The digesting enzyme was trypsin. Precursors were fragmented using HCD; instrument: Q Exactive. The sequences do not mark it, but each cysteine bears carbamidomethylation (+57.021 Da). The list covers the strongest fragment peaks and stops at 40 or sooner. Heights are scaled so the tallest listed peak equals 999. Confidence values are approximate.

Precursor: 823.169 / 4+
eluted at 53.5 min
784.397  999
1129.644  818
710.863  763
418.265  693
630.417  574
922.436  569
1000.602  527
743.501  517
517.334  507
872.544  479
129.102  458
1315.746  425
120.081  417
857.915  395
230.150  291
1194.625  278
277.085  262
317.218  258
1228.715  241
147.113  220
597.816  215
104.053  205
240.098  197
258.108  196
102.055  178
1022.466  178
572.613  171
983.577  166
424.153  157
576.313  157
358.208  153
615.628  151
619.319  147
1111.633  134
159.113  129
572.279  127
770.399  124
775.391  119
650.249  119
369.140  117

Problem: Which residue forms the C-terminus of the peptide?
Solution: K, lysine.

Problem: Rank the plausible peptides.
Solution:
* TKQFAPIHAEAPEFM[+15.9949]EMSVEQEILVTGIK 0.99

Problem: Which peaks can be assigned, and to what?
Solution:
147.113  y1
317.218  y3
159.113  y3^2+
418.265  y4
517.334  y5
630.417  y6
743.501  y7
872.544  y8
1000.602  y9
1129.644  y10
1228.715  y11
1315.746  y12
230.150  b2
358.208  b3
576.313  b5
1194.625  b11
597.816  b11^2+
710.863  b13^2+
784.397  b14^2+
857.915  b15^2+
572.279  b15^3+
922.436  b16^2+
129.102  y1-18
983.577  y9-17
1111.633  y10-18
775.391  b14-18^2+
1022.466  b18-18^2+
240.098  int. EQ-18
258.108  int. EQ
277.085  int. M[+15.9949]E
424.153  int. EFM[+15.9949]
619.319  int. PIHAEA
650.249  int. PEFM[+15.9949]E
102.055  immonium E
104.053  immonium M
120.081  immonium F
572.613  b15^3+ isotope